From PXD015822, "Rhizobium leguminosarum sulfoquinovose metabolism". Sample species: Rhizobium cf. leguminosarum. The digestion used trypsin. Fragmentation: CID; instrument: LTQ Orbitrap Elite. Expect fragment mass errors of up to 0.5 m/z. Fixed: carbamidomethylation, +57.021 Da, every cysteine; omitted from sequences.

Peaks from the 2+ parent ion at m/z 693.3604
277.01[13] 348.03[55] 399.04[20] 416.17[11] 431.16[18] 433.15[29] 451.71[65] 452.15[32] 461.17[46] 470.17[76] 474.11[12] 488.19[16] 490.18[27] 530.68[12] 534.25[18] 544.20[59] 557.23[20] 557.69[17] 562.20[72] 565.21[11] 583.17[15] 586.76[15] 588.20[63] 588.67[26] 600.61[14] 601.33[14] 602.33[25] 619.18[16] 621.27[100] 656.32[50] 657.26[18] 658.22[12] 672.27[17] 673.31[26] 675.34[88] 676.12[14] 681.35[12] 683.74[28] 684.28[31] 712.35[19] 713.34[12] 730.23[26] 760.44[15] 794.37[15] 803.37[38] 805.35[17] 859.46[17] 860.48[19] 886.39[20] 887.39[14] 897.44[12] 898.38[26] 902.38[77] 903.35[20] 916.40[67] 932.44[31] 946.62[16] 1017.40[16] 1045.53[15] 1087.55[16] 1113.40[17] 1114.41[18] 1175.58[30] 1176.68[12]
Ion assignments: 470.17 -> y4, 656.32 -> y5, 803.37 -> y6, 932.44 -> y7, 1045.53 -> y8, 621.27 -> y10²⁺, 583.17 -> b6, 730.23 -> b7, 916.40 -> b8, 1114.41 -> b10, 565.21 -> b6-H2O, 712.35 -> b7-H2O, 898.38 -> b8-H2O, 684.28 -> p-H2O²⁺, 657.26 -> y5 iso1
Hits:
#1 GSPVLEFWPTPR: almost certain, 99%
Modifications: none | Precursor error: -5.5 ppm | Cleavages seen: 7 of 11 | Measured neutral mass: 1384.706 Da